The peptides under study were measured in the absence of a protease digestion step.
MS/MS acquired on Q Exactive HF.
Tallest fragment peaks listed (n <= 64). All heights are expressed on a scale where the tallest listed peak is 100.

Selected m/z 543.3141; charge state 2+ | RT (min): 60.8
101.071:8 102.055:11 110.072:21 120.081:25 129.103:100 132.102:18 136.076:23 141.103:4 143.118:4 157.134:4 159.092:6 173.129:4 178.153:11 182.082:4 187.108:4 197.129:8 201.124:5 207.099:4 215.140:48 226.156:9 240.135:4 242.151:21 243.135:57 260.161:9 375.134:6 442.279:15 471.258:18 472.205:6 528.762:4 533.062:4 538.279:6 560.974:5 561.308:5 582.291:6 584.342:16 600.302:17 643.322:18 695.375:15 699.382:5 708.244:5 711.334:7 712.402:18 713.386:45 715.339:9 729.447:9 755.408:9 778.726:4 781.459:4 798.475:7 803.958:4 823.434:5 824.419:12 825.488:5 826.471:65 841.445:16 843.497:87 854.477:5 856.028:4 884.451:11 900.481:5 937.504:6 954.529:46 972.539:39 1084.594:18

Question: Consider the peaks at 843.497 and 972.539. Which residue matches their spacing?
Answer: That is a gap of 129.042, so it matches glutamate (E) (residue mass 129.043).

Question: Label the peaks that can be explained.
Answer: 132.102 (y1 +I) | 260.161 (y2 +Q) | 729.447 (y6) | 843.497 (y7 +N) | 972.539 (y8 +E) | 243.135 (b2 +LE) | 472.205 (b4 +ND) | 600.302 (b5 +K) | 713.386 (b6 +I) | 826.471 (b7 +L) | 954.529 (b8 +Q) | 242.151 (y2-H2O) | 825.488 (y7-H2O) | 582.291 (b5-H2O) | 695.375 (b6-H2O) | 937.504 (b8-NH3) | 215.140 (a2) | 798.475 (a7) | 471.258 (int(NDKI)) | 101.071 (imm(Q)) | 102.055 (imm(E))

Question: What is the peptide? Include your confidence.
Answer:
1) LENDKILQI (near certain)

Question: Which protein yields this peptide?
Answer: ATP-dependent RNA helicase DHX29 (DHX29, Q7Z478), residues 1351 to 1359.